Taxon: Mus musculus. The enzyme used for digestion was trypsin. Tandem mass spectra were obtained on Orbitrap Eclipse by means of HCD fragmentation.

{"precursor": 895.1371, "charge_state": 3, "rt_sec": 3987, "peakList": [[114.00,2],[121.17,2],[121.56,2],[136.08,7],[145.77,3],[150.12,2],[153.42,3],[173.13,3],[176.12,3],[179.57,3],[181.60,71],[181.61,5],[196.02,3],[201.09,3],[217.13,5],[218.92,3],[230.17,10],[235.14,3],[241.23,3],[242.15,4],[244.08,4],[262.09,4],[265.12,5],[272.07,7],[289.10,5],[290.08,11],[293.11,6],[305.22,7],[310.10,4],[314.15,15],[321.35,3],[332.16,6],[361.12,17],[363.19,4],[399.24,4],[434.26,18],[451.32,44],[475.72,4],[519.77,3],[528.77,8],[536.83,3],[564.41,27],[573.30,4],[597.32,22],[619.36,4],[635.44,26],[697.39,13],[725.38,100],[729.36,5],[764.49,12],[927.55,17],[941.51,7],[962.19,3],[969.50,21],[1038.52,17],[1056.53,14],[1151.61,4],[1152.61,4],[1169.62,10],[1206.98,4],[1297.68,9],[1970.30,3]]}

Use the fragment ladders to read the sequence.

The precursor is at m/z 895.1371, its charge is 3+, and its neutral mass is 2682.389 Da.

From the C-terminus, the y series, with water plus one proton (19.018) as its origin:
y1 451.32: +432.30 = K(+304.21)
y2 564.41: +113.09 = L/I
y3 635.44: +71.03 = A
y4 764.49: +129.05 = E
y5 927.55: +163.06 = Y
Taking the last y ion from MH+ leaves 1755.85 = residues left unassigned

b ions read from the N-terminal end; the starting point is a proton (1.007):
b1 434.26: +433.25 = E with the terminal +304.21
b2 597.32: +163.06 = Y
b3 725.38: +128.06 = Q
b5 969.50: +244.12 = maybe F + P, or L/I + M; order not shown
b6 1056.53: +87.03 = S
b7 1169.62: +113.09 = L/I
b8 1297.68: +128.06 = Q

Given the precursor mass, the b ion at 1297.68 and the y ion at 927.55 break bonds that are 459.17 apart: residues left unassigned

Putting the steps together: [TMTpro]-EYQ<244.12>SLQ<459.17>YEALK[TMTpro]. This is not a full sequence. Read L as L or I.

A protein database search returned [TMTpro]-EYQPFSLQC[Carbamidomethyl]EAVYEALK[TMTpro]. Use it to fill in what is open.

244.12 Da is PF, whose residues add up to 244.121.
459.17 Da is C[Carbamidomethyl]EAV, whose residues add up to 459.179.
Calculated mass 2682.386 Da; observed 2682.389 Da.

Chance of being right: 0.99
Explained peaks: 136.08 [imm(Y)], 201.09 [int EA], 242.15 [int LQ], 262.09 [int C[Carbamidomethyl]E-CO], 265.12 [int YE-CO], 272.07 [int C[Carbamidomethyl]E-H2O], 289.10 [int QC[Carbamidomethyl]], 290.08 [int C[Carbamidomethyl]E], 293.11 [int YE], 305.22 [tag ion], 314.15 [int PFS-H2O], 332.16 [int PFS], 361.12 [int C[Carbamidomethyl]EA], 434.26 [b1], 451.32 [y1], 564.41 [y2], 573.30 [int PFSLQ], 597.32 [b2], 635.44 [y3], 697.39 [a3], 725.38 [b3], 764.49 [y4], 927.55 [y5], 941.51 [a5], 969.50 [b5], 1038.52 [b6-H2O], 1056.53 [b6], 1151.61 [b7-H2O], 1152.61 [b7-H2O isotope], 1169.62 [b7], 1297.68 [b8]